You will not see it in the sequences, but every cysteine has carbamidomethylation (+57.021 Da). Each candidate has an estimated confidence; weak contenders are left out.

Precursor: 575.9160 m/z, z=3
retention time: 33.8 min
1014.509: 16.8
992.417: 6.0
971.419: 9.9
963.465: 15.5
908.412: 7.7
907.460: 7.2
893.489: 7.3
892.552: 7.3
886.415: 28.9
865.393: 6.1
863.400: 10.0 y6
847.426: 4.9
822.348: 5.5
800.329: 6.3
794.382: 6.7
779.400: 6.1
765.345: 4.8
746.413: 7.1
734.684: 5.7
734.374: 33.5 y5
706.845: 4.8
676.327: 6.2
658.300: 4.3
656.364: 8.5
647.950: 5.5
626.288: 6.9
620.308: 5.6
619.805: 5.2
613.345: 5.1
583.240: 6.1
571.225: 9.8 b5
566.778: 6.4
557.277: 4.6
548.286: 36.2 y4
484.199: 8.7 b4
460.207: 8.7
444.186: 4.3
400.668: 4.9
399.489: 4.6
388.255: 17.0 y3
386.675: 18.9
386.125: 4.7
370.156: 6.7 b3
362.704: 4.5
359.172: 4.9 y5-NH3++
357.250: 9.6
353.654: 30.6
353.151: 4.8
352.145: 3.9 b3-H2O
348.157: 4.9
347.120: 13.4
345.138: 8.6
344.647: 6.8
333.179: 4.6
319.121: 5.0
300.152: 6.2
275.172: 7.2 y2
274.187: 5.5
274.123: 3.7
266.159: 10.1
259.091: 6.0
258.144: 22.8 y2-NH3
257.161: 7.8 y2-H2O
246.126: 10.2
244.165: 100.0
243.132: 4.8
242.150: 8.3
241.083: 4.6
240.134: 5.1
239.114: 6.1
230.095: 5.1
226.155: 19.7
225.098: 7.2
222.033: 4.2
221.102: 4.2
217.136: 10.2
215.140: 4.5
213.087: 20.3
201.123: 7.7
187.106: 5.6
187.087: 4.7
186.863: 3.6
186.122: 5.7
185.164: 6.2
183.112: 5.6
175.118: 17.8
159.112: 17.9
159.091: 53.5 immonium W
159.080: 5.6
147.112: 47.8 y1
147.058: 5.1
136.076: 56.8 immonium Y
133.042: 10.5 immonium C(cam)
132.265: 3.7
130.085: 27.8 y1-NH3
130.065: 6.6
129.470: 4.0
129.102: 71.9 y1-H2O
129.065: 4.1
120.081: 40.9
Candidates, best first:
- MTHNSYEEWCIQK (prob. 99%)
Precursor mass error: -1.5 ppm | Share of listed intensity explained: 37% | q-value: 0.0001 | Protein match: Uncharacterized protein (TGGT1_275650, A0A125YZ25) | Neutral mass: 1724.726 Da | Order not shown by the fragments: M1-H3, Y6-E7

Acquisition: In terms of species, the sample is from Toxoplasma gondii GT1. RON4 immunoprecipitate run into SDS-PAGE gel, in-gel trypsin digestion, nanoLC (Easy nLC 1000, C18) on Q Exactive Plus Orbitrap. Enzyme: trypsin. The instrument was Q Exactive Plus.